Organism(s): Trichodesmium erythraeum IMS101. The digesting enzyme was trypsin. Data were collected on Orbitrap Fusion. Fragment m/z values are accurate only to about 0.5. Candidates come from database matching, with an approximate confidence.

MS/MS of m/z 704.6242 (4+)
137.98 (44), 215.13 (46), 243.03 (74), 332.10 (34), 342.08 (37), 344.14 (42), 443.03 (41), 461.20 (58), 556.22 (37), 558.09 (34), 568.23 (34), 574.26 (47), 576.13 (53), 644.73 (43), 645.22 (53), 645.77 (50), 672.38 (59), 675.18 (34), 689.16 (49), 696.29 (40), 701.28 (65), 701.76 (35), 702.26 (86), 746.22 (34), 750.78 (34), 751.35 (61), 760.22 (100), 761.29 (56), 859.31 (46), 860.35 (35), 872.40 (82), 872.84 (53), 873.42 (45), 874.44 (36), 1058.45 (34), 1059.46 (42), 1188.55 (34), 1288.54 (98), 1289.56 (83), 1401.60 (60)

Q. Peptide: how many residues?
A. 27 residues.

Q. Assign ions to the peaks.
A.
y(3) or b(3): 332.10
y(4): 461.20
b(5)-H2O: 558.09
y(5): 574.26
b(5): 576.13
y(12)^2: 644.73
b(6): 689.16
y(13)^2: 701.28
y(6): 702.26
y(14)^2: 751.35
b(7): 760.22
b(7) iso1: 761.29
b(8): 859.31
y(8): 872.40
y(10): 1058.45
y(12): 1288.54
y(12) iso1: 1289.56
y(13): 1401.60

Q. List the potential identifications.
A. AM(ox)LEDIAVLTGGQVITEDAGLKLENAK
ID confidence: high

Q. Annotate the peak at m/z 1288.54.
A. m/z 1288.54 is due to y(12), that is, the last 12 residues (TEDAGLKLENAK), charge 1+.

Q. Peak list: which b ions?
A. b5, b6, b7 and b8.